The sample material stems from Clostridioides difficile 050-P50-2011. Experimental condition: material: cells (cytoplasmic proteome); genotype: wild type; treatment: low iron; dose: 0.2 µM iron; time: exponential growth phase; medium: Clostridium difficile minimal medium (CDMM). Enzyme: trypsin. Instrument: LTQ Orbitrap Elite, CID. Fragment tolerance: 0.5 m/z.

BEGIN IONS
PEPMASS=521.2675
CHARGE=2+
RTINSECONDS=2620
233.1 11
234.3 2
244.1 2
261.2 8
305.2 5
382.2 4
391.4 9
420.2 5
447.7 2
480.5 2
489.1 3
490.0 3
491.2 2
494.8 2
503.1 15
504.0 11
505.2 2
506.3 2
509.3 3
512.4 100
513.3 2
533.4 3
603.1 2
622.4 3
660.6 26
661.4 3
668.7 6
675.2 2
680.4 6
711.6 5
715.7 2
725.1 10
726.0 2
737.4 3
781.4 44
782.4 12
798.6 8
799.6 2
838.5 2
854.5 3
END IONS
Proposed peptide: FLTM[Oxidation]LDTGK, 99%
Molecular formula: C46H76N10O15S
Calculated mass: 1040.5212 Da
Error: -0.8 ppm
Share of listed intensity explained: 64%
Bond coverage: 7 of 8
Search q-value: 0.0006
Stretches of unproven order: G8-K9
Assignments: 305.2 is y3 +TGK | 420.2 is y4 +D | 533.4 is y5 +L | 680.4 is y6 +M[Oxidation] | 781.4 is y7 +T | 391.4 is y7^2+ | 447.7 is y8^2+ +L | 261.2 is b2 +FL | 509.3 is b4 +TM[Oxidation] | 622.4 is b5 +L | 737.4 is b6 +D | 838.5 is b7 +T | 233.1 is a2 | 512.4 is precursor-H2O^2+ | 782.4 is y7 13C